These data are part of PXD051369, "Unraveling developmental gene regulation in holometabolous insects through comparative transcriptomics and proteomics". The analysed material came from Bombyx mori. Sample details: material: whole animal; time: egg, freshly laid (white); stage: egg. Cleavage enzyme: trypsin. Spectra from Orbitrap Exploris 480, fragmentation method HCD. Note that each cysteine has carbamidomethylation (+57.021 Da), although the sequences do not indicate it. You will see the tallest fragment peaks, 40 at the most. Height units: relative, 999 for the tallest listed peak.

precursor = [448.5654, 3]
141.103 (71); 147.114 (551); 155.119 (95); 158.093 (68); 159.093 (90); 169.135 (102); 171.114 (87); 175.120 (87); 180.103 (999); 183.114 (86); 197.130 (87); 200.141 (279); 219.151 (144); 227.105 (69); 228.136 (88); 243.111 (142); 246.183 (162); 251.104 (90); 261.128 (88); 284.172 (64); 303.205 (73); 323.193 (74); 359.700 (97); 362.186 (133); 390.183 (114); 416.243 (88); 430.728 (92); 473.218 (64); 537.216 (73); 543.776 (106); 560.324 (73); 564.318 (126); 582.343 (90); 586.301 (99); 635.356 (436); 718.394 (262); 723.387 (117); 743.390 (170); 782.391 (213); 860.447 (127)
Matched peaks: 147.11: y1; 246.18: y2; 303.21: y3; 560.32: y5; 723.39: y6; 860.45: y7; 430.73: y7++; 543.78: y9++; 171.11: b2; 159.09: imm. W
Top candidate: IGSPEHYAWGVK (0.99)
PTMs: none; Formula: C63H90N16O17; Monoisotopic mass: 1342.6670 Da; Explained intensity: 24%; Backbone bonds with an ion: 8 of 11; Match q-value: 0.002; Neutral mass: 1342.674 Da; Cleavage: one end was not made by the enzyme